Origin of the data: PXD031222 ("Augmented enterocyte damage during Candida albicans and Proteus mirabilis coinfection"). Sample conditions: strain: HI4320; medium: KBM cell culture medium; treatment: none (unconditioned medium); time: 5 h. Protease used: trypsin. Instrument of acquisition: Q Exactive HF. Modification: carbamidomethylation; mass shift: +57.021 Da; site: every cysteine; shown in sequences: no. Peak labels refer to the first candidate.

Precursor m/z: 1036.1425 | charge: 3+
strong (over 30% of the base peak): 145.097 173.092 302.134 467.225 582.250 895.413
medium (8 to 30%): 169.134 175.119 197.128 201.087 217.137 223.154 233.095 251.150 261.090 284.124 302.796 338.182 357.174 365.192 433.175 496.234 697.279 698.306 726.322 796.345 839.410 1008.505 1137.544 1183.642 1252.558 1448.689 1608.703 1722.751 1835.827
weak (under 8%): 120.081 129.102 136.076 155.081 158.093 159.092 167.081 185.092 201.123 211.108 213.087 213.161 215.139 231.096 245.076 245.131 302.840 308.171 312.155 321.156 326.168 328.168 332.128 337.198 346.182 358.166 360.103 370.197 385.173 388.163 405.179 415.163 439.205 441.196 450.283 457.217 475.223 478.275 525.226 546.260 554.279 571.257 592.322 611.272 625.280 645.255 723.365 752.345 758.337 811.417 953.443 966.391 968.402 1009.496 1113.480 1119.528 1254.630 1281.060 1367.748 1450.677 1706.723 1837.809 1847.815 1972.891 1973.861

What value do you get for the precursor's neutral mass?
3105.406 Da, calculated as (m/z − 1.00728) × 3.

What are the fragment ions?
302.134 [b3], 173.092 [b2], 145.097 [a2], 467.225 [y3], 582.250 [y4], 895.413 [y7], 338.182 [y2], 433.175 [b4], 796.345 [y6], 1448.689 [y12], 1137.544 [y9], 175.119 [y1], 1722.751 [y14], 697.279 [y5], 365.192 [internal HIN], 261.090 [internal EM], 1252.558 [y10], 251.150 [internal IH], 1008.505 [y8], 233.095 [internal EM-CO], 223.154 [internal IH-CO], 197.128 [internal PV], 284.124 [b3-H2O], 201.087 [internal AE], 496.234 [y8-NH3++], 169.134 [internal PV-CO], 1608.703 [y13], 1835.827 [y15], 217.137 [internal MI-CO], 405.179 [a4], 136.076 [immonium Y], 546.260 [b5], 328.168 [internal MIT-H2O], 332.128 [internal AEM], 308.171 [internal GIH], 312.155 [internal PVD], 321.156 [y2-NH3], 215.139 [internal IT], 415.163 [b4-H2O], 158.093 [y1-NH3], 1837.809 [b17-NH3], 478.275 [internal IHIN], 245.076 [internal DE], 346.182 [internal MIT], 231.096 [internal TE], 441.196 [internal PVDE], 155.081 [b2-H2O], 525.226 [internal HINC], 213.087 [internal TE-H2O], 758.337 [b7-H2O], 1119.528 [y9-H2O], 245.131 [internal MI], 360.103 [internal DDE], 475.223 [internal EMIT], 1972.891 [y16], 388.163 [internal INC], 439.205 [y7-H2O++], 213.161 [internal IV], 554.279 [internal PVDEI]

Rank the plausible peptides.
TAEMITEMGGIHINCPVDEIVVDDEYR
Est. probability: 0.99

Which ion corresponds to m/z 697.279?
The peak at m/z 697.279 is y5: the last 5 residues (DDEYR), charge 1+.